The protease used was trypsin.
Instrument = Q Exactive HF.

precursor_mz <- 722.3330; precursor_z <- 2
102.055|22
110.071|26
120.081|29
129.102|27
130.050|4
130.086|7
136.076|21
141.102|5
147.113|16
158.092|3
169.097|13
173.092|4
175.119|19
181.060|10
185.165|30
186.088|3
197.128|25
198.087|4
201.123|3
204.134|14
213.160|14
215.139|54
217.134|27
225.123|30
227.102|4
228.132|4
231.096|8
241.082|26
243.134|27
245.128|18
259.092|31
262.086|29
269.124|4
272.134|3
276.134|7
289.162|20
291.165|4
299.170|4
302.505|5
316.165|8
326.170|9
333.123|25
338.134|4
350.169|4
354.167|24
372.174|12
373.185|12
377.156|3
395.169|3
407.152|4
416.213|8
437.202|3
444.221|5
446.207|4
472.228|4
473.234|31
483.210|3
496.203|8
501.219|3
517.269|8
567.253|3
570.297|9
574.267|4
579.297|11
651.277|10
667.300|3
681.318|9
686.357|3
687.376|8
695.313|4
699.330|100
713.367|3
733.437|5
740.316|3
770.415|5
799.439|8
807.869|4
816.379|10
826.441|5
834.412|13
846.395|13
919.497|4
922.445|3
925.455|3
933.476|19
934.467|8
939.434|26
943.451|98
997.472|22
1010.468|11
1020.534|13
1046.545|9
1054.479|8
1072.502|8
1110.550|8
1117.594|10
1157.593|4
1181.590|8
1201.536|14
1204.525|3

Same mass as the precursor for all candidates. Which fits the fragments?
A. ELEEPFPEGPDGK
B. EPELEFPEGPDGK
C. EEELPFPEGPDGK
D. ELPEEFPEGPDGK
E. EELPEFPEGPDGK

A fits best. Series b and y, matched ions: 14 for A, 8 for B, 11 for C, 9 for D and 10 for E.

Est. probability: 0.99
Explained peaks: 699.33: y7, 943.45: y9, 215.14: a2, 473.23: y5, 259.09: EE internal, 225.12: b2-H2O, 120.08: F immonium, 129.10: y1-H2O, 217.13: PF-CO internal, 243.13: b2, 241.08: EE-H2O internal, 354.17: b3-H2O, 102.06: a1, 245.13: PF internal, 147.11: y1, 204.13: y2, 1201.54: y11, 846.40: y8, 372.17: b3, 681.32: y7-H2O, 416.21: y4, 496.20: PEGPD internal, 1072.50: y10, 1054.48: y10-H2O, 231.10: EE-CO internal, 130.09: y1-NH3, 472.23: y9++, 227.10: EP internal, 350.17: y7++, 483.21: b4-H2O, 501.22: b4
Further peaks fit a co-eluting peptide: NM[+15.9949]ALYM[+15.9949]AVNIDR (2+, m/z 721.84): 175.12: y1, 262.09: b2, 333.12: b3, 446.21: b4, 517.27: y4, 687.38: y6, 834.41: y7, 997.47: y8, 1181.59: y10